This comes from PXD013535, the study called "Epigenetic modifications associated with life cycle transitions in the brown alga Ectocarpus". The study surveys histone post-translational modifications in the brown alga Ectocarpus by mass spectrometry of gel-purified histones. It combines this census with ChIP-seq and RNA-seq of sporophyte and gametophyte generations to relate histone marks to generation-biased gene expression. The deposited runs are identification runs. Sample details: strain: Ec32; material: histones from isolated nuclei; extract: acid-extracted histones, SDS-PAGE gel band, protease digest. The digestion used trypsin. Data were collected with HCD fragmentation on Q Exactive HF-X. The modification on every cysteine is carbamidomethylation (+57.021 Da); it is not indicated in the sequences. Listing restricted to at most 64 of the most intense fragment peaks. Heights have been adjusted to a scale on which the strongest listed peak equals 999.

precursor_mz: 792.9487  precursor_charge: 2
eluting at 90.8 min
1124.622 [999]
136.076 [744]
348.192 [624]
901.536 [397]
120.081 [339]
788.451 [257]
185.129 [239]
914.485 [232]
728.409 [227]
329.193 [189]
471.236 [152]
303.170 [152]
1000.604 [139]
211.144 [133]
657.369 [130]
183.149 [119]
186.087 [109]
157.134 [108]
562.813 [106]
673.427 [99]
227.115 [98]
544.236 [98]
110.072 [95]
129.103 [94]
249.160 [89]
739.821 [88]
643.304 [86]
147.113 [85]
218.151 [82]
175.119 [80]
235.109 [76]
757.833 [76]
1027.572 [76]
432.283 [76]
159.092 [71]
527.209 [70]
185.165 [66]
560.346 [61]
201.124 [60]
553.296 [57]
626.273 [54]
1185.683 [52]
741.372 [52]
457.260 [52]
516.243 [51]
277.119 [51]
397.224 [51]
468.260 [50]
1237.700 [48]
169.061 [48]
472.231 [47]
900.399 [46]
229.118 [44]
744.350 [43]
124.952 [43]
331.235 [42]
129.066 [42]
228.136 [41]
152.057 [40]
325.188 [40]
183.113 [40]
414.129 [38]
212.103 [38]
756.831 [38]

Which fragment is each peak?
136.076 Y immonium; 157.134 a2; 159.092 W immonium; 175.119 y1; 183.113 int. SL-H2O; 183.149 int. LP-CO; 185.129 b2; 201.124 int. SL; 211.144 int. LP; 235.109 int. AY; 329.193 y3; 348.192 b3; 397.224 int. PLW; 468.260 int. PLWA; 562.813 y10^2; 657.369 y6; 728.409 y7; 914.485 y8; 1027.572 y9; 1124.622 y10; 1237.700 y11

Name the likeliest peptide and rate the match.
LAYLPLWASLQPGR
Assignment confidence: firm, 99%